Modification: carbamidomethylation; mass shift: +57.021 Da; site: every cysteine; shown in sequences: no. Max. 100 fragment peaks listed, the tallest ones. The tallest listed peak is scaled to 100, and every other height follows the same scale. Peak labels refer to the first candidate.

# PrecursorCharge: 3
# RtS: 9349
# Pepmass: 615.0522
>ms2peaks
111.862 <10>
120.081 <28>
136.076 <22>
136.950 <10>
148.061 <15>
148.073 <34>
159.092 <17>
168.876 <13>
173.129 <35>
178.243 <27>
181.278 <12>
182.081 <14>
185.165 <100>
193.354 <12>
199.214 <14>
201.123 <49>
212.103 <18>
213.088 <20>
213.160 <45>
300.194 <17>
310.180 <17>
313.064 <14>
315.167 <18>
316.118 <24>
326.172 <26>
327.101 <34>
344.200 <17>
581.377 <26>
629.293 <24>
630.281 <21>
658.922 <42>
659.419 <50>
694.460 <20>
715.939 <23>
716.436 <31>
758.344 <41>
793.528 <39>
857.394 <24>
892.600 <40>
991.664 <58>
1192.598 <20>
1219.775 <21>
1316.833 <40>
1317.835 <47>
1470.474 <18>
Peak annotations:
y5 581.377
y6 694.460
y7 793.528
y8 892.600
y9 991.664
y11 1219.775
y12 1316.833
y12++ 658.922
y13++ 715.939
b2 213.160
b3 300.194
y2-NH3 201.123
a2 185.165
internal NP 212.103
internal PD 213.088
internal SIN 315.167
internal PDI 326.172
y12++ isotope 659.419
y13++ isotope 716.436
y12 isotope 1317.835
Putative peptide: VLSINPDIVVVLHLIAK
Confidence: confident
Mods: none
Mass error: +0.3 ppm
Intensity explained: 58%
Taxon: Caenorhabditis elegans
Precursor neutral mass: 1842.135 Da

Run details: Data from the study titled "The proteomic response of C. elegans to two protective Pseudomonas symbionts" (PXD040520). The sample was obtained from Caenorhabditis elegans. Sample conditions: material: whole body; genotype: wild type; treatment: Escherichia coli OP50 (control); time: 12 h post L4 (young adult); medium: peptone-free medium plates. Digestion protease: trypsin. Data were collected with HCD fragmentation on Orbitrap Fusion Lumos.